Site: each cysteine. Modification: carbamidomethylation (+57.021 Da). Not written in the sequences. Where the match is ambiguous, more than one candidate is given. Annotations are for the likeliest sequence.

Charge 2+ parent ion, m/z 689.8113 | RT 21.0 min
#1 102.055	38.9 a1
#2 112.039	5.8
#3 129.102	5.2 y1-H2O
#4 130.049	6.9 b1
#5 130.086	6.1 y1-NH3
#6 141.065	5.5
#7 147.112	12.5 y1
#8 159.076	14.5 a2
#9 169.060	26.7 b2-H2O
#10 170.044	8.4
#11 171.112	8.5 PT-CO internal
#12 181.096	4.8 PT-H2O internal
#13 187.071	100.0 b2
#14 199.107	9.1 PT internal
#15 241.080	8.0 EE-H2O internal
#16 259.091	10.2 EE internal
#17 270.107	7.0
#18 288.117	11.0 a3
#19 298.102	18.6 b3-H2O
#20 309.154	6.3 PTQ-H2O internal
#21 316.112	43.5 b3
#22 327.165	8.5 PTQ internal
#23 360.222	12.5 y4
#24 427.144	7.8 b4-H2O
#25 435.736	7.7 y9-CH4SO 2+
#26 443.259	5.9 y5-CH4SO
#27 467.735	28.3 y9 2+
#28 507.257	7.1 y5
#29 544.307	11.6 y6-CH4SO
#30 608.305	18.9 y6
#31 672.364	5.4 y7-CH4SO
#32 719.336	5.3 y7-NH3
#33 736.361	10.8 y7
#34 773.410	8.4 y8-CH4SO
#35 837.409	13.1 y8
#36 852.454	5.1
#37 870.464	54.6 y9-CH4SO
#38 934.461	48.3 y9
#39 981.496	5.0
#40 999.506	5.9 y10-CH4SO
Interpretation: (+42.01)-SGEEPTQTM(+15.99)GGVK (confidence 0.99)
Modified residues: acetylation on the N-terminus and oxidation on M9 | Elemental formula: C55H91N15O24S | Monoisotopic mass: 1377.6082 Da | Explained intensity: 94% | Cleavages seen: 10 of 12 | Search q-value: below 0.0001 | From protein: 40S ribosomal protein S14 (PHATRDRAFT_50886, B7FXK9) | Position in protein: 2-14 | Protein's organism: Phaeodactylum tricornutum | Neutral mass: 1377.608 Da | Residues the ladder does not order: G10-V12

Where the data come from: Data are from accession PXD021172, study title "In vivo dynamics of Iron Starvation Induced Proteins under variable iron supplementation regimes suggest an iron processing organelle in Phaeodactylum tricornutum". Organism of origin: Phaeodactylum tricornutum. Sample conditions: material: cells. Protease used: trypsin. Data were collected on Q Exactive Plus.